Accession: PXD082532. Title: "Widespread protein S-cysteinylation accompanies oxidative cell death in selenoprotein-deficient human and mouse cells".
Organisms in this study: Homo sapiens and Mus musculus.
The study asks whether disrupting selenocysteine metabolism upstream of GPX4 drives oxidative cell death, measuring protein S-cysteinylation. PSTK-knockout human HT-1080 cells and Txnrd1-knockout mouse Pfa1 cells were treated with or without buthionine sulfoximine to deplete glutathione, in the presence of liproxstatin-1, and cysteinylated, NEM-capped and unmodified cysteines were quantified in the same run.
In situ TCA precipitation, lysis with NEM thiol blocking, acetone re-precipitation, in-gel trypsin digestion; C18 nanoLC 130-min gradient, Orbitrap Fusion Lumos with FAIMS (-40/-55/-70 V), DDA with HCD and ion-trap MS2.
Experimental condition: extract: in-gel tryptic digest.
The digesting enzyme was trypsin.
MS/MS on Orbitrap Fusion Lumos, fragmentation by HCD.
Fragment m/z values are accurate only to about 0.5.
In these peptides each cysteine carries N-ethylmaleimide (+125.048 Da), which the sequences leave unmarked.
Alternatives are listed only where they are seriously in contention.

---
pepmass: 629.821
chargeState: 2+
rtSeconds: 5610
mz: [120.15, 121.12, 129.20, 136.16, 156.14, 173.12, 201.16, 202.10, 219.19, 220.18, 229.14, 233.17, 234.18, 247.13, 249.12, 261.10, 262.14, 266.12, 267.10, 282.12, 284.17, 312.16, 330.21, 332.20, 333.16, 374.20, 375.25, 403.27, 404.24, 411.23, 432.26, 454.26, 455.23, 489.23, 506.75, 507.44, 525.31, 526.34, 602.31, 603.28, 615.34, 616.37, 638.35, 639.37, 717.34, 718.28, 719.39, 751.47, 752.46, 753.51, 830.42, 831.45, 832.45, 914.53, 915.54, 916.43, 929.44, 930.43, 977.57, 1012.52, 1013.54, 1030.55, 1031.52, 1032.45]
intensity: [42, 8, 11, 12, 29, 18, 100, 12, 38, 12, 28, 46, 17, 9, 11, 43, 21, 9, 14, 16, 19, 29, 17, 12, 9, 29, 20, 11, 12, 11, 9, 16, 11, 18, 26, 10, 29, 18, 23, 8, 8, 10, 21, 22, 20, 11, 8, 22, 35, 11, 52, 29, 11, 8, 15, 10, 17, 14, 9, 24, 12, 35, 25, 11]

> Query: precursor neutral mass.
Result 1257.627 Da; calc: (m/z − 1.00728) × 2.

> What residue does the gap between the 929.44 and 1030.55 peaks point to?
The gap is 101.11, which matches threonine (T), residue mass 101.05.

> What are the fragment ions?
- y1-18, 129.20
- a2, 201.16
- b2, 229.14
- b3-18, 312.16
- b3, 330.21
- b4-18, 411.23
- y3, 432.26
- y4, 489.23
- y5, 602.31
- y5 isotope, 603.28
- b6-18, 639.37
- y6, 717.34
- y6 isotope, 718.28
- b7-18, 752.46
- b7-18 isotope, 753.51
- y7, 830.42
- y7 isotope, 831.45
- y8, 929.44
- y9-18, 1012.52
- y9, 1030.55
- y9 isotope, 1031.52

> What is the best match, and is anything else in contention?
DITVLDLGCGK
Certainty: confident
Could also be: -